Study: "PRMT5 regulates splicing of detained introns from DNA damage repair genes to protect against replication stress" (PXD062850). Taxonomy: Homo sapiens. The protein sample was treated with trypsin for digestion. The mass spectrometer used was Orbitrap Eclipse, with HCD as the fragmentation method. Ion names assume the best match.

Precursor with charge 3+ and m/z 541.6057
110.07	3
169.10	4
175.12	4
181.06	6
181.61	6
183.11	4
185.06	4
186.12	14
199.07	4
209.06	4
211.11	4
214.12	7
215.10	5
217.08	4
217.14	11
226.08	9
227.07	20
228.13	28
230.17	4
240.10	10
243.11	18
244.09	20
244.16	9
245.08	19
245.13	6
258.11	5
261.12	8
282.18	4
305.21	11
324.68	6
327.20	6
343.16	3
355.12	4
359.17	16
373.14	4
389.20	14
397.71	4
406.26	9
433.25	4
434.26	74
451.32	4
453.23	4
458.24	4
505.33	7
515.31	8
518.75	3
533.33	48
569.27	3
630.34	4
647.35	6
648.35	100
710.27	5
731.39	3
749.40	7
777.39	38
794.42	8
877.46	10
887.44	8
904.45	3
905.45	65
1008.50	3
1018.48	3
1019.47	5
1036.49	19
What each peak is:
- y2 +QN, 261.12
- b1 +[TMTpro]-E, 434.26
- b2 +V, 533.33
- b3 +D, 648.35
- b4 +E, 777.39
- b5 +Q, 905.45
- b6 +M, 1036.49
- y2-H2O, 243.11
- y2-NH3, 244.09
- y3-NH3, 343.16
- b2-H2O, 515.31
- b3-H2O, 630.34
- b5-H2O, 887.44
- b6-H2O, 1018.48
- b6-NH3, 1019.47
- a1, 406.26
- a2, 505.33
- a4, 749.40
- a5, 877.46
- a6, 1008.50
- internal NV-CO, 186.12
- internal NV, 214.12
- internal VD, 215.10
- internal DE-CO, 217.08
- internal ML-CO, 217.14
- internal DE-H2O, 227.07
- internal LN, 228.13
- internal EQ-H2O, 240.10
- internal DE, 245.08
- internal ML, 245.13
- internal EQ, 258.11
- internal LNV, 327.20
- internal DEQ-H2O, 355.12
- internal MLN, 359.17
- internal DEQ, 373.14
- internal MLNV, 458.24
- whole tag, 305.21
Best candidate: [TMTpro]-EVDEQMLNVQN
Estimated confidence: 0.99
Molecular formula: C61[13C]7H112N16[15N]2O25S
Calculated monoisotopic mass: 1621.7942 Da
Backbone bonds with an ion: 7 of 10
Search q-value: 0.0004
Observed mass: 1621.795 Da